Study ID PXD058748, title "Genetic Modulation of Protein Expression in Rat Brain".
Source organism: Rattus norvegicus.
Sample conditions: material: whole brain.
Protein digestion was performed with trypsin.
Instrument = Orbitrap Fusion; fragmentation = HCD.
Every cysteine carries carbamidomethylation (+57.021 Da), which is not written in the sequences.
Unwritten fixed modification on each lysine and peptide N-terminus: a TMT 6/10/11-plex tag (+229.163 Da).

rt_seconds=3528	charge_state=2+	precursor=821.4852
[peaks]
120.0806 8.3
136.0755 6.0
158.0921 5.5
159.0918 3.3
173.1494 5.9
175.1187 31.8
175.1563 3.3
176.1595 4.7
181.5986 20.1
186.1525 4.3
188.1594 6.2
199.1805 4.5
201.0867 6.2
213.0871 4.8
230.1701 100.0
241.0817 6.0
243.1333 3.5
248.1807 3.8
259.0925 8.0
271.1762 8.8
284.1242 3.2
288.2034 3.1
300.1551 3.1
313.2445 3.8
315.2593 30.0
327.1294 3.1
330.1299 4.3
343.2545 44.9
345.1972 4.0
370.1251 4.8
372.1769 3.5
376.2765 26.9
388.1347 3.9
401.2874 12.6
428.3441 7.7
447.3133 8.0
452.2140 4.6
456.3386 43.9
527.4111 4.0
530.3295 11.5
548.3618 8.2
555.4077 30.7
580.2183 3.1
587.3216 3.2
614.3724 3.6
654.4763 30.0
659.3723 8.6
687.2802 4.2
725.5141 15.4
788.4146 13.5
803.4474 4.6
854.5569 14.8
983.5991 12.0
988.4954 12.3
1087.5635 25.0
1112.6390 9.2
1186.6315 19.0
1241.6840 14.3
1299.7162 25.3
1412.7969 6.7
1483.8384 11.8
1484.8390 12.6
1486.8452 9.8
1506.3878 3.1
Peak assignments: [(158.09, "y(1)-NH3"), (175.12, "y(1)"), (201.09, "internal AE"), (230.17, "whole tag"), (241.08, "internal EE-H2O"), (243.13, "internal EL"), (259.09, "internal EE"), (271.18, "y(2)-NH3"), (288.20, "y(2)"), (300.16, "internal VAE"), (315.26, "a(1)"), (330.13, "internal AEE"), (343.25, "b(1)"), (370.13, "internal EEE-H2O"), (372.18, "internal EEL"), (388.13, "internal EEE"), (401.29, "y(3)"), (428.34, "a(2)"), (456.34, "b(2)"), (527.41, "a(3)"), (530.33, "y(4)"), (555.41, "b(3)"), (654.48, "b(4)"), (659.37, "y(5)"), (725.51, "b(5)"), (788.41, "y(6)"), (854.56, "b(6)"), (983.60, "b(7)"), (988.50, "y(8)"), (1087.56, "y(9)"), (1112.64, "b(8)"), (1186.63, "y(10)"), (1241.68, "b(9)"), (1299.72, "y(11)")]
Possible peptides:
  LLVVAEEEELLR [secure]
Elemental formula: C71[13C]4H129N16[15N]O23
Calculated monoisotopic mass: 1640.9552 Da
Cleavages seen: 11 of 11
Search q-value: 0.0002
From protein: Microtubule crosslinking factor 1 (Mtcl1, A0A8I6AVZ7)
Location: 319-330
Measured neutral mass: 1640.956 Da
Stretches of unproven order: none